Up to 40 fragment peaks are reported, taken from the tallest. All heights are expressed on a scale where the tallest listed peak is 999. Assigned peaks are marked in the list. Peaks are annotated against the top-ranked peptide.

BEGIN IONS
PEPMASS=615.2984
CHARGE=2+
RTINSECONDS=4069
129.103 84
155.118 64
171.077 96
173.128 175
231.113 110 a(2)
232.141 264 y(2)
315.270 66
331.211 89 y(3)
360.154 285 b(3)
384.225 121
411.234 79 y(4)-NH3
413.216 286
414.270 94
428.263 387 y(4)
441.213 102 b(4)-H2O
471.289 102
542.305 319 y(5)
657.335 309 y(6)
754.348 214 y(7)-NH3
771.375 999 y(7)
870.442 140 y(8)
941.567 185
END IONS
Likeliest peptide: [Gln->pyro-Glu]-QFTVNDNPVGR
Confidence: near certain
Theoretical neutral mass: 1228.5836 Da
Precursor error: -1.1 ppm
Explained intensity: 72%
Cleavages seen: 7 of 10
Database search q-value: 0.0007
Order taken from the database: Q1-T3, G10-R11

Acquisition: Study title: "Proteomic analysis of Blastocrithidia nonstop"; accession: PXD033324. Experimental condition: organism: Blastocrithidia nonstop; strain: p57; material: cells; extract: tryptic peptides (FASP). enzyme=trypsin. Fragment spectra were generated by HCD and measured on LTQ Orbitrap Elite.